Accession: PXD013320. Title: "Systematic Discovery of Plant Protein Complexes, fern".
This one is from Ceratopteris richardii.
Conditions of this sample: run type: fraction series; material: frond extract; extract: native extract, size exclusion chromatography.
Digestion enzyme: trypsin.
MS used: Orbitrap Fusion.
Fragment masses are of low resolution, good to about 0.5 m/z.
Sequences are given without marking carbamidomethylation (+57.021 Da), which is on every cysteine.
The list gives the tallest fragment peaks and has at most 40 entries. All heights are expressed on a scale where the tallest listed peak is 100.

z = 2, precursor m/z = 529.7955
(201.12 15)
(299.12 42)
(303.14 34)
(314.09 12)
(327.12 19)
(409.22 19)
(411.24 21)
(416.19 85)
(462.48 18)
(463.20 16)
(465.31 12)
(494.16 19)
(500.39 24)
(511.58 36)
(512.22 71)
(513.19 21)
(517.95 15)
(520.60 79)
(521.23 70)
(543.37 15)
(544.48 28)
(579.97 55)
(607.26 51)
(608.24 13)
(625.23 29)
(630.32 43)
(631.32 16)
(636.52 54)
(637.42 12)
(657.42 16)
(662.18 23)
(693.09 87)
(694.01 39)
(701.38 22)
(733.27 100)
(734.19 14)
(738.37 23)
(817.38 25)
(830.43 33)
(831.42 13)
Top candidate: EVEATILQR - near certain
Modifications: none
Calculated monoisotopic mass: 1057.5768 Da
Explained intensity: 39%
Bond coverage: 6 of 8
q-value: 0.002
Protein match: Lipoxygenase (KP509_04G085300, A0A8T2V210)
Position in protein: 914-922
Protein's organism: Ceratopteris richardii
Annotation: 416.19 = y(3) | 520.60 = parent-H2O(2+) | 512.22 = b(5)-H2O | 630.32 = y(5) | 303.14 = y(2) | 830.43 = y(7) | 625.23 = b(6)-H2O | 738.37 = b(7)-H2O | 701.38 = y(6) | 513.19 = b(5)-H2O isotope | 411.24 = b(4)-H2O | 631.32 = y(5) isotope | 201.12 = a(2) | 831.42 = y(7) isotope | 465.31 = y(8)(2+)